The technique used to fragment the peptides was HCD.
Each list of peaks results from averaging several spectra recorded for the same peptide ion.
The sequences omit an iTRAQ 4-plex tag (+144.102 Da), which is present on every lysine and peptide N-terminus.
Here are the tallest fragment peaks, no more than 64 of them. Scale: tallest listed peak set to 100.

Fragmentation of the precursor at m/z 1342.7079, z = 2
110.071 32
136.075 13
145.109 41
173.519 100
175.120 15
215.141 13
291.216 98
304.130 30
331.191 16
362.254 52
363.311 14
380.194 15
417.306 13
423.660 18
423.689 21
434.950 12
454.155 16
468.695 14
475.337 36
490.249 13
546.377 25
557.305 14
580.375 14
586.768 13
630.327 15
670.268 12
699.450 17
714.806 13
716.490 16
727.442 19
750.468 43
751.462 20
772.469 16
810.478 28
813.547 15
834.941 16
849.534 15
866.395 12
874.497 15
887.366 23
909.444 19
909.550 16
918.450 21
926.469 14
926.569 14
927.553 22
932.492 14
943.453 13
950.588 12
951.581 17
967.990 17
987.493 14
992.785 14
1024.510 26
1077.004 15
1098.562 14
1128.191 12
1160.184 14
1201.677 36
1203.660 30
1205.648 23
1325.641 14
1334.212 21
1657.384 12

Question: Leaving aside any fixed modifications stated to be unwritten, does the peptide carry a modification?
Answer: Negative.

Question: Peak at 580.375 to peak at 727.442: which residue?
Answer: The gap is 147.067, which matches phenylalanine (F), residue mass 147.068.

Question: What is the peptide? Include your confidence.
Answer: KYFTVYDYDNHTVGFALAK
Posterior probability: 0.99

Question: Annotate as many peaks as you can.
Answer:
110.071  H immonium
136.075  Y immonium
145.109  whole tag
291.216  y1
362.254  y2
417.306  b1
475.337  y3
546.377  y4
580.375  b2
699.450  a3
727.442  b3
750.468  y6
751.462  y6 M+1
810.478  b4-H2O
849.534  y7
909.444  b12-H2O++
909.550  b5-H2O
918.450  b12++
927.553  b5
950.588  y8
967.990  b13++
987.493  b14-H2O++
1201.677  y10
1205.648  b7
1334.212  prec-NH3++

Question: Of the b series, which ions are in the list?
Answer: b1, b2, b3, b5, b7, b12 and b13.

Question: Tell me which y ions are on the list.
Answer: y1, y2, y3, y4, y6, y7, y8 and y10.